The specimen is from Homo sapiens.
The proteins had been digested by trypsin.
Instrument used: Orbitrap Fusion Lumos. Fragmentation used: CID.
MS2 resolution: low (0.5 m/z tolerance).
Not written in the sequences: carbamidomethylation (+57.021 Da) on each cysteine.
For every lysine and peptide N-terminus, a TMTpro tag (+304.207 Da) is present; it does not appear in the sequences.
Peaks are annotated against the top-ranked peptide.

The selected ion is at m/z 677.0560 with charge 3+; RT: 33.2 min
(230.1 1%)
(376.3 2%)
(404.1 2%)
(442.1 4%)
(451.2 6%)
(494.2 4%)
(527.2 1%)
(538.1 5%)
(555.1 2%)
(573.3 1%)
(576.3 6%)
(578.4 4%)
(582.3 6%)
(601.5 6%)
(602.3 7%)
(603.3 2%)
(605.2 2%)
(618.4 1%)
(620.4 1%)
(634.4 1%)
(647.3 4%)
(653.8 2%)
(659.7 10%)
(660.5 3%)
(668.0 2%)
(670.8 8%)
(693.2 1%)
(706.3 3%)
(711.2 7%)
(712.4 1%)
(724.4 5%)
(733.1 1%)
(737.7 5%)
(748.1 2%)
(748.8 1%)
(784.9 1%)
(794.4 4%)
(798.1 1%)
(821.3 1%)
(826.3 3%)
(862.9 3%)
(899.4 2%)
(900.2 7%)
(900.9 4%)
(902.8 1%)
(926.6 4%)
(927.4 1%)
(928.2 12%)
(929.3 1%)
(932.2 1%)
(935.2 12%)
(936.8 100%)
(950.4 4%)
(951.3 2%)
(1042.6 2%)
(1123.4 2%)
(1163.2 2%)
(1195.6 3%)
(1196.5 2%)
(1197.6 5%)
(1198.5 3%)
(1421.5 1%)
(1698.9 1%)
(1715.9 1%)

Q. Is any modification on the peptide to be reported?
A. None.

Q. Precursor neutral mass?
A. By the relation M = (m/z − 1.00728) × 3, M is 2028.146 Da.

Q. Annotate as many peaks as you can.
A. 451.2 [y1 +K] | 582.3 [y2 +M] | 711.2 [y3 +E] | 826.3 [y4 +D] | 1042.6 [y6 +SE] | 737.7 [y7++ +K] | 794.4 [y8++ +L] | 442.1 [b1 +H] | 494.2 [b3++ +LK] | 602.3 [b5++ +SE] | 659.7 [b6++ +D] | 724.4 [b7++ +E]

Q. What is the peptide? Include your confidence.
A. HLKSEDEMK (prob. 99%)